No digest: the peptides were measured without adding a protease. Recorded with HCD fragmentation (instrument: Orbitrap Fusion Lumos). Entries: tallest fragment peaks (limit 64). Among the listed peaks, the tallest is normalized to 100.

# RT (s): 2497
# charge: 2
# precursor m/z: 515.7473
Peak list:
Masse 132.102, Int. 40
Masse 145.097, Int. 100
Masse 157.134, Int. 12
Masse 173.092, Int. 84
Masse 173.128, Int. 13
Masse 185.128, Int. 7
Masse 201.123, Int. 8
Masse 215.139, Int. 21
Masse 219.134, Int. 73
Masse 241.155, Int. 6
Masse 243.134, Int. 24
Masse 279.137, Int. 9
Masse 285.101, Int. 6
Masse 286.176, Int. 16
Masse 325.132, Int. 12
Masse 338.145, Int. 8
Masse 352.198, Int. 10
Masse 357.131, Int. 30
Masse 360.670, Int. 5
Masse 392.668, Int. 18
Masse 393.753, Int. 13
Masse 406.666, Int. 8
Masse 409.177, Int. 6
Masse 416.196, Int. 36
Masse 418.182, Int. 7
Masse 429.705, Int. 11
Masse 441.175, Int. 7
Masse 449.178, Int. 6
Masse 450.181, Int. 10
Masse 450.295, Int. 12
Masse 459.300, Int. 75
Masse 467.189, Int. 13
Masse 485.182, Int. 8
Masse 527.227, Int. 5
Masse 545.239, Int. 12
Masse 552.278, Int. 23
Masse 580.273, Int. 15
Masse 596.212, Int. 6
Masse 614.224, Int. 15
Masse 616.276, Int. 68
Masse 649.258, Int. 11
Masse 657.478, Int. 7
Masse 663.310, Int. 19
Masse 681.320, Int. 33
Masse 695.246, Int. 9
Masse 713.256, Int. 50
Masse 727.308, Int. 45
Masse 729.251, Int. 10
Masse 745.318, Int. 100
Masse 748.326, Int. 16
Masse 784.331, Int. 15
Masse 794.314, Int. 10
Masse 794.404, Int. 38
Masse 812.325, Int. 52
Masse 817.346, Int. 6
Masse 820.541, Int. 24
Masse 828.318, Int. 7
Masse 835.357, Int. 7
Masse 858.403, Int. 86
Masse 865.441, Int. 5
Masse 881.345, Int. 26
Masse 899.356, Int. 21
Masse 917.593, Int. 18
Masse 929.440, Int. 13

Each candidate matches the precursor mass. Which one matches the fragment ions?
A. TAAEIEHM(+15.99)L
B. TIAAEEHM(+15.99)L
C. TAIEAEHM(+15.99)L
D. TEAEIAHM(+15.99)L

C fits best. Matched b and y ions per candidate: 8 for A, 8 for B, 11 for C and 4 for D.

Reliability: secure
What each peak is: y1 132.102, y2 279.137, y3 416.196, y4 545.239, y5 616.276, y6 745.318, y7 858.403, y7(2+) 429.705, y8 929.440, b2 173.092, b3 286.176, y2-64 215.139, y3-64 352.198, y4-18 527.227, y5-64 552.278, y6-64 681.320, y6-18 727.308, y7-64 794.404, y8-64 865.441, a2 145.097, internal AI-28 157.134, internal AI 185.128, internal IE 243.134, internal HM(+15.99) 285.101, internal AEH 338.145, internal EAEH 467.189, internal AEHM(+15.99) 485.182